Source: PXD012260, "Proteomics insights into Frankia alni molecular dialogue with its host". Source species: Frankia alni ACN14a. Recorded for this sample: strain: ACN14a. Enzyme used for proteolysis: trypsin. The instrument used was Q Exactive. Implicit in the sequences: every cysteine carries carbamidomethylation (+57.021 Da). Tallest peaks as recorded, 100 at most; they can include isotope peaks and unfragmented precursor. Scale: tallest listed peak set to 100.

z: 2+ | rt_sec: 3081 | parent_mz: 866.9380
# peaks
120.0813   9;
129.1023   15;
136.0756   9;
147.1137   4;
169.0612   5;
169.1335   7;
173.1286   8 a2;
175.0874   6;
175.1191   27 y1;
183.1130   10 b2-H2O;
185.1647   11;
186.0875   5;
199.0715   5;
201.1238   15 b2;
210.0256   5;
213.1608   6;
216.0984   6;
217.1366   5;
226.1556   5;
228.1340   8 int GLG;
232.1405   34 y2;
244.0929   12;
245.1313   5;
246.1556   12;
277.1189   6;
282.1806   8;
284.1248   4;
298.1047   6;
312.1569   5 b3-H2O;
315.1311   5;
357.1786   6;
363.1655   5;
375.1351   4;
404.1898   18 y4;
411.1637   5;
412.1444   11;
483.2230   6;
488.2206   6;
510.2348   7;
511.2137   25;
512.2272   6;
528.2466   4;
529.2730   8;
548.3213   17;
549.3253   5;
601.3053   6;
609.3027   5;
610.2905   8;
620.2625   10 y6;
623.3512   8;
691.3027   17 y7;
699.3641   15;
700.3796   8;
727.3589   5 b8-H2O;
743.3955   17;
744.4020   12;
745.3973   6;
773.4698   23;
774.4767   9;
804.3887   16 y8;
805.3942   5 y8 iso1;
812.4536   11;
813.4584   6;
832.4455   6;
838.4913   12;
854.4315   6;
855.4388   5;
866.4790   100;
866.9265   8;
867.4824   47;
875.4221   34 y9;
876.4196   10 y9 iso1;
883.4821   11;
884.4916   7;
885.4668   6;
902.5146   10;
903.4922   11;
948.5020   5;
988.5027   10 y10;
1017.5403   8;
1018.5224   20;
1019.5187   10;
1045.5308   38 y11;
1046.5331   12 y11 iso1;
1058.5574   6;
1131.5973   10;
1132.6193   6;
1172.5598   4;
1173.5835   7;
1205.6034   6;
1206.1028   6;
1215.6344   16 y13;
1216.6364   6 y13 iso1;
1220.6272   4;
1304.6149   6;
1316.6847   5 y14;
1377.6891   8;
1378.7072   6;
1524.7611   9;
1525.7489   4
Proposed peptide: LSESTGLGIALATDGN[Deamidated]GR
Estimated confidence: 98%
PTMs: deamidation on N16
Precursor mass error: -1.4 ppm
Bonds covered: 12 of 17
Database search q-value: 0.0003
Organism: Frankia alni
Order not shown by the fragments: L1-S2, E3-S4, G6-L7, T13-D14, G15-N16